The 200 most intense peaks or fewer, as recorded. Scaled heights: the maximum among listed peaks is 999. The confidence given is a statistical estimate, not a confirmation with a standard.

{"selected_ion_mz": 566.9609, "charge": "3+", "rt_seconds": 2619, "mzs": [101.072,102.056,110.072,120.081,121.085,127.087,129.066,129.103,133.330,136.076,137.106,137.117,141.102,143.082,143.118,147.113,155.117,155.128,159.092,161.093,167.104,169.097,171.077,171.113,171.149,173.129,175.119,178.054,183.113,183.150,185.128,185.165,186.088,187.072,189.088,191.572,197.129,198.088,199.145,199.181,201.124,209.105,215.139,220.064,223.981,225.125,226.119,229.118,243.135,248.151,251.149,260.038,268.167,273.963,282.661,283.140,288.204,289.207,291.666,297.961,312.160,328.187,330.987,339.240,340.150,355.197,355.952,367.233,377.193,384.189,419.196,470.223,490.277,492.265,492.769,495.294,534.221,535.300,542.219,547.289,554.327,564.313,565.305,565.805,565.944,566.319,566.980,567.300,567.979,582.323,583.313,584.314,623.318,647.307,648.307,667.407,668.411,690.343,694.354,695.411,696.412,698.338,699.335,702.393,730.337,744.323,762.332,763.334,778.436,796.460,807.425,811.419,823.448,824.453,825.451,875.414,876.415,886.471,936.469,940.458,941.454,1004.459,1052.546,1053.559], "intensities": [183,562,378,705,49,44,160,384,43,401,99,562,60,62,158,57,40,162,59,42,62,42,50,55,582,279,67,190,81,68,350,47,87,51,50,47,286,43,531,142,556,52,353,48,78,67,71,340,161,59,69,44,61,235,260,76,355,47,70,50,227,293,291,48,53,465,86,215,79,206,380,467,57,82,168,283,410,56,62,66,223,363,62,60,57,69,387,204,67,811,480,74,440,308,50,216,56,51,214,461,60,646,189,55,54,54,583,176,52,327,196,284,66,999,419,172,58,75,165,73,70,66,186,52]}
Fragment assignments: immonium Q = 101.072, immonium E = 102.056, y1 = 185.128, b4²⁺ = 248.151, b2 = 268.167, b5-H2O²⁺ = 282.661, b5²⁺ = 291.666, a3 = 339.240, y3-CH4SO = 355.197, b3 = 367.233, y3 = 419.196, y4-CH4SO = 470.223, b4 = 495.294, y4 = 534.221, a5 = 554.327, b5-H2O = 564.313, b5-NH3 = 565.305, b5 = 582.323, y5 = 647.307, y5 isotope = 648.307, b6 = 695.411, b6 isotope = 696.412, y6-CH4SO = 698.338, y6-CH4SO isotope = 699.335, y6-H2O = 744.323, y6 = 762.332, y6 isotope = 763.334, a7 = 796.460, b7-NH3 = 807.425, y7-CH4SO = 811.419, b7 = 824.453, b7 isotope = 825.451, y7 = 875.414, y7 isotope = 876.415, y8-CH4SO = 940.458, y8-CH4SO isotope = 941.454, y8 = 1004.459
Suggested sequence: R[+10.0083]TVQSLEIDLDSM[+15.9949]R[+10.0083], near certain
Molecular formula: C56[13C]12H119N13[15N]8O26S; Calculated monoisotopic mass: 1697.8521 Da; Error: +5.1 ppm; Intensity explained: 43%; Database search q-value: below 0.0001; Protein: Keratin, type I cytoskeletal 18 (KRT18, P05783); Location: 301-314; Observed mass: 1697.861 Da

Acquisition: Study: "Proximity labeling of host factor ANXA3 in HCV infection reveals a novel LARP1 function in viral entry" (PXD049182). Experimental condition: organism: Homo sapiens; hepatitis C virus; strain: Huh7.5; material: cell lysate streptavidin pull-down; extract: biotinylated proteins, streptavidin enrichment, in-gel trypsin digest. Protease: trypsin. Fragmentation by HCD; spectra measured on Q Exactive.